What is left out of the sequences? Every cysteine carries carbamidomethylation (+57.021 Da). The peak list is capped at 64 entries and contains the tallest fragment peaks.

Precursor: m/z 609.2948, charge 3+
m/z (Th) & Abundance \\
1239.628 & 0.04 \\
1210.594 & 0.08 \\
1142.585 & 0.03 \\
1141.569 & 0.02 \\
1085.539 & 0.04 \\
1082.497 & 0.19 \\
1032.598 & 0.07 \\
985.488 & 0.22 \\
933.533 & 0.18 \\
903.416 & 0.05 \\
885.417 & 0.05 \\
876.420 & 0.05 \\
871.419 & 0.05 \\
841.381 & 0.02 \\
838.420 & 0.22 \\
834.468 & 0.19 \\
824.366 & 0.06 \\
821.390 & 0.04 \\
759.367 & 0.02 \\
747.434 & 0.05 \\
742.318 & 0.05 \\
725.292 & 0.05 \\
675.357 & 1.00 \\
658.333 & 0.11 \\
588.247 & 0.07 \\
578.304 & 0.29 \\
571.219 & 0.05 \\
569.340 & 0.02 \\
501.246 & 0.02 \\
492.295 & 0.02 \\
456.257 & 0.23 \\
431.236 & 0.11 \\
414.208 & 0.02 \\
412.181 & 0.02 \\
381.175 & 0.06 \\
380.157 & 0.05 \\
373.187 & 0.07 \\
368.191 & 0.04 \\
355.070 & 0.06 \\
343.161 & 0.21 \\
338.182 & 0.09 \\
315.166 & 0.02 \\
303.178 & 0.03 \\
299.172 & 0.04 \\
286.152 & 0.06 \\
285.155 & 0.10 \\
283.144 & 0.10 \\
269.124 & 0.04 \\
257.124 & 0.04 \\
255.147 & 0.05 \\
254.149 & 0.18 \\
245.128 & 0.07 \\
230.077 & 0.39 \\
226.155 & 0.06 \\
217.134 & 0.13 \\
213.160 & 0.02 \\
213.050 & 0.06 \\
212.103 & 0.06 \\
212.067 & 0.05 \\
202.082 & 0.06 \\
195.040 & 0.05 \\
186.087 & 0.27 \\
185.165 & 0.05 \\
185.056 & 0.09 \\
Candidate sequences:
- DNLMNPGVFYPFQQR: 0.99
Modified residues: none; Error: +0.5 ppm; Bonds covered: 11 of 14; Neutral mass: 1824.863 Da; Residues the ladder does not order: D1-N2, M4-N5, Q14-R15
Peak assignments:
| m/z | ion |
|---|---|
| 675.36 | y5 |
| 230.08 | b2 |
| 578.30 | y4 |
| 838.42 | y6 |
| 985.49 | y7 |
| 343.16 | b3 |
| 254.15 | int PGV |
| 217.13 | int PF-CO |
| 431.24 | y3 |
| 658.33 | y5-NH3 |
| 338.18 | y5 2+ |
| 245.13 | int PF |
| 373.19 | int PFQ |
| 588.25 | b5 |
| 212.10 | int NP |
| 202.08 | a2 |
| 213.05 | b2-NH3 |
| 824.37 | b8-NH3 |
| 286.15 | y2-NH3 |
| 725.29 | b7-NH3 |
| 571.22 | b5-NH3 |
| 742.32 | b7 |
| 212.07 | b2-H2O |
| 269.12 | int NPG |
| 257.12 | int QQ |
| 821.39 | y6-NH3 |
| 368.19 | int NPGV |
| 303.18 | y2 |
| 841.38 | b8 |
| 315.17 | a3 |
| 414.21 | y3-NH3 |
| 1141.57 | y9 |
| 501.25 | int PFQQ |

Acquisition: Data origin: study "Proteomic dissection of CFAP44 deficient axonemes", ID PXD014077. Sample: Leishmania mexicana MHOM/GT/2001/U1103. Digestion of the proteins employed trypsin. For these measurements the instrument was Q Exactive and fragmentation was done by HCD.